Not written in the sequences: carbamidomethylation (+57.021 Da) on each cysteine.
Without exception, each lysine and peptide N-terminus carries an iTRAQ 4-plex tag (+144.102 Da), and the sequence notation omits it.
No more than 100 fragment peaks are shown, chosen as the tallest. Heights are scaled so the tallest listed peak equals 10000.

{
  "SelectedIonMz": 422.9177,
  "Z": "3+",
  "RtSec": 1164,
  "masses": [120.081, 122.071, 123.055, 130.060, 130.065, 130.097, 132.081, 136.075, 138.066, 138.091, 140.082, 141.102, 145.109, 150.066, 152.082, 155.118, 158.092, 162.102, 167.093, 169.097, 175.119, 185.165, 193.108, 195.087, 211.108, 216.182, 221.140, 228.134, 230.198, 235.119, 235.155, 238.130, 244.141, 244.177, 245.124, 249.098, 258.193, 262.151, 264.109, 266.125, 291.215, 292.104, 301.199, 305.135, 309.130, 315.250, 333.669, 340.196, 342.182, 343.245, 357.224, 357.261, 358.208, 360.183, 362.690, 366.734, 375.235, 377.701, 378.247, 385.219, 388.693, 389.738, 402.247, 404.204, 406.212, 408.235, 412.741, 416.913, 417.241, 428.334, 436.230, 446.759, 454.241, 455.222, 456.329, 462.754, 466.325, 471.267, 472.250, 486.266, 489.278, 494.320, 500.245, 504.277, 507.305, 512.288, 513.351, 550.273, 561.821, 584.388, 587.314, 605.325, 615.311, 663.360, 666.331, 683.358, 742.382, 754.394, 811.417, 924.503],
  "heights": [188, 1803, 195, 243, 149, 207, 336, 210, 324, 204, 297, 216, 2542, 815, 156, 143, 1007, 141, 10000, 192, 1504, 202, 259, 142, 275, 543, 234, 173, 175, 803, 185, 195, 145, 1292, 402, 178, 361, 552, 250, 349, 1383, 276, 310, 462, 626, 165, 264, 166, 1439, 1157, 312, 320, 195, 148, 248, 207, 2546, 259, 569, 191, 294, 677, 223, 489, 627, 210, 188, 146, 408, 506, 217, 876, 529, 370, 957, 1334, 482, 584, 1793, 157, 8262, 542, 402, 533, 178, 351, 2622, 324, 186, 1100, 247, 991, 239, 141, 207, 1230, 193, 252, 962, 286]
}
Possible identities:
  VLVHGNAGISR (70%)
  VLVGHNAGISR (30%)
Two adjacent residues could be the other way round.
Identified fragments (top candidate): 375.235 is y3; 145.109 is whole tag; 175.119 is y1; 244.177 is b1; 158.092 is y1-NH3; 811.417 is y8; 456.329 is b3; 446.759 is b8²⁺; 406.212 is y8²⁺; 262.151 is y2; 216.182 is a1; 428.334 is a3; 417.241 is precursor-NH3³⁺; 245.124 is y2-NH3; 512.288 is y10²⁺; 357.261 is b2; 357.224 is y3-H2O; 358.208 is y3-NH3; 486.266 is y5-NH3; 416.913 is precursor-H2O³⁺; 244.141 is y2-H2O

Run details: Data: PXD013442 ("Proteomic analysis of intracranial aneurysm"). Sample origin: Homo sapiens. Protease: trypsin. Acquired on LTQ Orbitrap with HCD.